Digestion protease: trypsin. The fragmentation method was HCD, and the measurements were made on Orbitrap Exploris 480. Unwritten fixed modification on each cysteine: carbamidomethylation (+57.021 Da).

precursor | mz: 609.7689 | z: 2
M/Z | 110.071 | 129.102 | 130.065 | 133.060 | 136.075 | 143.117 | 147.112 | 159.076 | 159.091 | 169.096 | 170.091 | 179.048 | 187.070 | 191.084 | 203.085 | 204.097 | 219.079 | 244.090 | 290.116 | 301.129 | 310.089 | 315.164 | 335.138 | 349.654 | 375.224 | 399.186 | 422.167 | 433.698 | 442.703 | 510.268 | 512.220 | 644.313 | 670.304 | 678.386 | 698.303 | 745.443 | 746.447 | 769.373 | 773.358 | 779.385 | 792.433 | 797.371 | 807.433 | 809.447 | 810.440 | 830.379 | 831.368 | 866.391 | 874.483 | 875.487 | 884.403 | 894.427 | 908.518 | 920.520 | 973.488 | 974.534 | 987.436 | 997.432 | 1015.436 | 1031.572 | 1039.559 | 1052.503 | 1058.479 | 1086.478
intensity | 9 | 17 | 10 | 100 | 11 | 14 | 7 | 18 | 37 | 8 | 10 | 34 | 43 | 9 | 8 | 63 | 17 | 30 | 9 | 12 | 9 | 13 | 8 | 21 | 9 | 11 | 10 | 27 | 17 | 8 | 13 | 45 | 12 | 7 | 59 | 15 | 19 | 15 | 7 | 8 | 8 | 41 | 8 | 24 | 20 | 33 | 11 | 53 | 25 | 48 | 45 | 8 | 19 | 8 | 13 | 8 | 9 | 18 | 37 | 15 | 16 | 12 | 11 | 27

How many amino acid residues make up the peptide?
It contains 11 residues.

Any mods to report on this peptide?
No, none to report.

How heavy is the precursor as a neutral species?
1217.523 Da. Working: subtract the proton mass 1.00728 from the m/z, then multiply by 2.

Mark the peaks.
m/z 133.060: y1
m/z 204.097: y2
m/z 335.138: y3
m/z 422.167: y4
m/z 301.129: b2
m/z 512.220: b5
m/z 698.303: b6
m/z 349.654: b6 2+
m/z 797.371: b7
m/z 399.186: b7 2+
m/z 884.403: b8
m/z 442.703: b8 2+
m/z 1015.436: b9
m/z 1086.478: b10
m/z 187.070: y2-NH3
m/z 866.391: b8-H2O
m/z 433.698: b8-H2O 2+
m/z 997.432: b9-H2O
m/z 670.304: a6
m/z 769.373: a7
m/z 1058.479: a10
m/z 191.084: internal-SM-CO
m/z 203.085: internal-MA
m/z 219.079: internal-SM
m/z 290.116: internal-SMA
m/z 110.071: H immonium
m/z 136.075: Y immonium
m/z 159.091: W immonium

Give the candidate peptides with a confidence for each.
HYGPGWVSMAN
Conf.: 99%

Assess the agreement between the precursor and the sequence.
The calculated m/z is 609.7717, so the error is -4.5 ppm.